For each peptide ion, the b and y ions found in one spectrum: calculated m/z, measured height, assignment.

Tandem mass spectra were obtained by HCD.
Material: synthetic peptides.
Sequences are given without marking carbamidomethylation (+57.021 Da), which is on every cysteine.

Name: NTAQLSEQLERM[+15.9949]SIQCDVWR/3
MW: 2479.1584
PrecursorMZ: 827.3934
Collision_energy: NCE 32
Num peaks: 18
175.12 26 y1
216.10 100 b2
287.14 23 b3
361.20 4 y2
415.19 19 b4
460.27 30 y3
528.28 6 b5
575.29 5 y4
735.32 15 y5
748.34 7 y11 2+
863.38 30 y6
868.91 15 y13 2+
933.44 17 y14 2+
976.47 5 y7
976.95 89 y15 2+
1033.49 67 y16 2+
1097.52 48 y17 2+
1133.04 59 y18 2+

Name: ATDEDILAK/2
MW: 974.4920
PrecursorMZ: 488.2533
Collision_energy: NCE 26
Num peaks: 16
147.11 5 y1
173.09 31 b2
218.15 8 y2
288.12 2 b3
331.23 8 y3
402.21 2 y7 2+
417.16 1 b4
444.32 6 y4
452.73 15 y8 2+
532.19 1 b5
559.34 12 y5
645.27 2 b6
688.39 21 y6
758.36 1 b7
803.41 100 y7
904.46 12 y8

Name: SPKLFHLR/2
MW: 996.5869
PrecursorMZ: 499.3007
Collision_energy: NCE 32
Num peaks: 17
175.12 45 y1
185.09 24 b2
288.20 13 y2
313.19 19 b3
343.21 2 y5 2+
355.70 2 b6 2+
407.26 49 y6 2+
425.26 25 y3
426.27 23 b4
455.78 52 y7 2+
572.33 87 y4
573.34 25 b5
685.41 100 y5
710.40 3 b6
813.51 48 y6
823.48 5 b7
910.56 3 y7

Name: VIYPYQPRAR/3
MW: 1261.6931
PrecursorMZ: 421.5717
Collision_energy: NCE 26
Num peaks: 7
175.12 1 y1
213.16 10 b2
395.72 3 y6 2+
444.25 44 y7 2+
499.31 1 y4
525.78 100 y8 2+
582.32 13 y9 2+

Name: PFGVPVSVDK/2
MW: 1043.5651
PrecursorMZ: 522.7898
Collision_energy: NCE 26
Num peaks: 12
147.11 4 y1
245.13 29 b2
262.14 6 y2
302.15 22 b3
361.21 1 y3
401.22 40 b4
448.24 6 y4
644.36 100 y6
743.43 4 y7
800.45 77 y8
898.47 3 b9
947.52 37 y9

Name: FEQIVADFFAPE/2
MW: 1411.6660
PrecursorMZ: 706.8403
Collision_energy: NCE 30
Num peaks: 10
148.06 3 y1
245.11 100 y2
277.12 3 b2
316.15 9 y3
405.18 11 b3
518.26 5 b4
617.33 3 b5
688.37 2 b6
803.39 3 b7
950.46 3 b8

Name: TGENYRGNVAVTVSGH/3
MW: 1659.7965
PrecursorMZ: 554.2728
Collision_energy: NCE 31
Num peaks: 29
156.08 82 y1
159.08 31 b2
200.10 3 y4 2+
213.10 37 y2
250.63 5 y5 2+
288.12 12 b3
300.13 74 y3
361.17 1 b6 2+
399.20 38 y4
402.16 2 b4
446.70 27 b8 2+
496.23 31 b9 2+
500.25 100 y5
531.75 13 b10 2+
548.80 6 y11 2+
599.31 64 y6
630.33 9 y12 2+
631.81 3 b12 2+
670.35 31 y7
687.35 26 y13 2+
721.33 2 b6
751.87 20 y14 2+
753.37 2 b15 2+
769.42 2 y8
780.38 25 y15 2+
892.39 25 b8
991.46 11 b9
1062.50 20 b10
1161.56 4 b11

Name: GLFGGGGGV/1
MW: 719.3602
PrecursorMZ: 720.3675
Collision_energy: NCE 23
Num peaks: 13
175.11 2 y2
232.13 3 y3
289.15 6 y4
318.18 4 b3
346.17 25 y5
375.20 7 b4
403.19 77 y6
432.22 21 b5
489.25 33 b6
546.27 34 b7
550.26 100 y7
603.29 34 b8
663.35 2 y8

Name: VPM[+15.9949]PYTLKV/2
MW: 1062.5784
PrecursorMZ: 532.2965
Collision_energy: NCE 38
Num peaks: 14
118.09 30 y1
197.13 22 b2
246.18 73 y2
344.16 86 b3
359.27 16 y3
360.72 12 y6 2+
441.22 14 b4
460.31 18 y4
482.76 31 y8 2+
604.28 7 b5
705.33 8 b6
720.43 100 y6
867.46 13 y7
964.52 7 y8

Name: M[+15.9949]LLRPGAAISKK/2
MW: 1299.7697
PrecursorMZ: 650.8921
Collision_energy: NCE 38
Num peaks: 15
147.11 100 y1
261.13 17 b2
275.21 49 y2
362.24 49 y3
374.21 14 b3
378.22 13 b7 2+
413.73 13 b8 2+
530.31 23 b4
546.36 11 y5
755.42 25 b7
771.47 34 y8
826.46 75 b8
939.54 59 b9
1026.58 30 b10
1040.66 13 y10

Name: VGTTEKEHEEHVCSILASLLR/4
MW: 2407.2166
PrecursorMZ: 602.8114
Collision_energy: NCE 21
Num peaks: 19
280.18 17 y5 2+
288.20 8 y2
336.72 25 y6 2+
401.29 8 y3
488.32 58 y4
512.90 17 b13 3+
541.91 33 b14 3+
559.36 100 y5
579.60 33 b15 3+
598.31 92 y15 3+
617.30 33 b16 3+
639.29 8 b11 2+
640.98 17 b17 3+
672.44 75 y6
751.38 17 y19 3+
770.39 33 y20 3+
812.36 33 b14 2+
868.90 83 b15 2+
925.44 25 b16 2+

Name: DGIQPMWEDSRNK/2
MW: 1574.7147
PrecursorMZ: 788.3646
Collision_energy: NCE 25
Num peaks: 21
147.11 2 y1
173.06 1 b2
261.16 2 y2
286.14 41 b3
414.20 17 b4
504.29 12 y4
511.25 3 b5
581.77 37 y9 2+
619.32 7 y5
642.29 4 b6
645.80 19 y10 2+
702.34 3 y11 2+
730.85 38 y12 2+
748.36 9 y6
828.37 2 b7
934.44 13 y7
957.41 2 b8
1065.48 5 y8
1072.44 2 b9
1162.53 100 y9
1290.59 5 y10

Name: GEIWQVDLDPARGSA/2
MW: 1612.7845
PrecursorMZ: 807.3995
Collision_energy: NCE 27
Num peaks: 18
187.07 13 b2
300.16 29 b3
390.21 4 y4
486.23 26 b4
558.30 100 y6
614.29 15 b5
657.83 17 y12 2+
673.33 36 y7
713.36 21 b6
714.37 6 y13 2+
786.41 25 y8
828.39 3 b7
901.44 91 y9
941.47 8 b8
1000.51 84 y10
1056.50 4 b9
1128.56 48 y11
1314.64 17 y12